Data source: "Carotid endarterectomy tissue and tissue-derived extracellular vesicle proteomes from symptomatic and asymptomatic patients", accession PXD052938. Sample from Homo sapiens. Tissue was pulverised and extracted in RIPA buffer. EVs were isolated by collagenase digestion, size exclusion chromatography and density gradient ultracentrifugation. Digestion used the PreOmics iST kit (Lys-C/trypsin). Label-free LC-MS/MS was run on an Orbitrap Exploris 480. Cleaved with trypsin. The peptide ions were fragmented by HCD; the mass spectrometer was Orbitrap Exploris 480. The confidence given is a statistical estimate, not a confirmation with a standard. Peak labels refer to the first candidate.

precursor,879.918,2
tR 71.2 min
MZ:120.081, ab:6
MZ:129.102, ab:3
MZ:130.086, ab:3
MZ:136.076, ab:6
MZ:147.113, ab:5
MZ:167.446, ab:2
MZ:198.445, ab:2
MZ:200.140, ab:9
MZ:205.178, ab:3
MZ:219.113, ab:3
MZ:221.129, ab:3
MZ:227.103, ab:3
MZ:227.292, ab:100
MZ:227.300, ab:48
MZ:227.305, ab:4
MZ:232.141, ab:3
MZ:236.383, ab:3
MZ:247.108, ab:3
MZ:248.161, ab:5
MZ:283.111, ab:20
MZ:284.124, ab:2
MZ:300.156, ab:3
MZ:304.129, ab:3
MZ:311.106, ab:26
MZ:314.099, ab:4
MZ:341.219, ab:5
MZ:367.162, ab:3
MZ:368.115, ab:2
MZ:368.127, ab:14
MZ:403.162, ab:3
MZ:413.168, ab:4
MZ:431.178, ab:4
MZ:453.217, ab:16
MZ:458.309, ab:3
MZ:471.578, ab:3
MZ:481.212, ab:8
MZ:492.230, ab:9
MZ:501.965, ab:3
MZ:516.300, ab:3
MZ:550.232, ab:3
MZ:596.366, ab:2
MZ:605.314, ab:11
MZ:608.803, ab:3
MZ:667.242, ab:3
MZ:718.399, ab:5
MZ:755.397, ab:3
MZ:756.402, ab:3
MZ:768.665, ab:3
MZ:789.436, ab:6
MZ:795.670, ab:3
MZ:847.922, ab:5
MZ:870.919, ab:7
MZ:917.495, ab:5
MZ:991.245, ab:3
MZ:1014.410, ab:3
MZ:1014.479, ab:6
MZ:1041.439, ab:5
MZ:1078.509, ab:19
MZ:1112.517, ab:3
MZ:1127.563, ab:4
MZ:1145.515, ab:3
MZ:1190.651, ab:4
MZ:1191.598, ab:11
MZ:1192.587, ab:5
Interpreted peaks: 147.11 [y1], 248.16 [y2], 492.23 [y4], 605.31 [y5], 718.40 [y6], 789.44 [y7], 1078.51 [y9], 1191.60 [y10], 311.11 [b2], 368.13 [b3], 481.21 [b4], 1041.44 [b9], 129.10 [y1-H2O], 130.09 [y1-NH3], 247.11 [b2-CH4SO], 304.13 [b3-CH4SO], 550.23 [b5-H2O], 283.11 [a2], 453.22 [a4], 847.92 [prec-CH4SO 2+], 870.92 [prec-H2O 2+], 403.16 [internal-LC[Carbamidomethyl]Q[Deamidated]], 136.08 [immonium Y]
Assignment: M[Oxidation]YGISLC[Carbamidomethyl]Q[Deamidated]AILDETK
P(correct): 99%
Alternative assignments: n/a
Modifications: oxidation on M1, carbamidomethylation on C7 and deamidation on Q8
Molecular formula: C75H123N17O27S2
Matched intensity: 41%
Backbone bonds with an ion: 11 of 14
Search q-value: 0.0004
Protein: Annexin A1 (ANXA1, P04083)
Location: 318-332